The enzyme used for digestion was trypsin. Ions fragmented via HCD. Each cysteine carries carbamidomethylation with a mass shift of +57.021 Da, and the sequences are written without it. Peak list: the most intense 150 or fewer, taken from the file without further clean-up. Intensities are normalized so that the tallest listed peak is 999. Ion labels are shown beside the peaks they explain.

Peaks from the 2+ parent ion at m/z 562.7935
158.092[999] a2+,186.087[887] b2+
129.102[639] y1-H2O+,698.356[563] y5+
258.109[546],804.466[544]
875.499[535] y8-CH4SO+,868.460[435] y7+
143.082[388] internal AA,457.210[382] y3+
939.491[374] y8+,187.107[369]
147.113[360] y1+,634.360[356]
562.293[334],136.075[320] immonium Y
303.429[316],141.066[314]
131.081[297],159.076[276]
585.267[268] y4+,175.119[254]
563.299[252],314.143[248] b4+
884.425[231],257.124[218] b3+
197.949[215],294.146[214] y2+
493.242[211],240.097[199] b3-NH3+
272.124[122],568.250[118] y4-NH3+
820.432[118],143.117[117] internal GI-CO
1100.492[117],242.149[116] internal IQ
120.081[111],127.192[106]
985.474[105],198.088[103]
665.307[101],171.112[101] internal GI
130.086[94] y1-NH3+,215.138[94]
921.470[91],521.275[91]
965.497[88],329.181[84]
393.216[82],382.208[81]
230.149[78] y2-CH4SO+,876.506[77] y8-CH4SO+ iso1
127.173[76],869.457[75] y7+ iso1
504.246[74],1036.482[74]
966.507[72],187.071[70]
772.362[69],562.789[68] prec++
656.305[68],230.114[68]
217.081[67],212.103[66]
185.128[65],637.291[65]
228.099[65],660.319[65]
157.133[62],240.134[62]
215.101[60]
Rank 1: NAAGIIQYM[Oxidation]K
ID confidence: confident
Mods: oxidation on M9; Molecular formula: C49H81N13O15S; Calculated mass: 1123.5696 Da; Backbone bonds with an ion: 8 of 9; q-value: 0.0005; Neutral mass: 1123.572 Da; Stretches of unproven order: N1-A2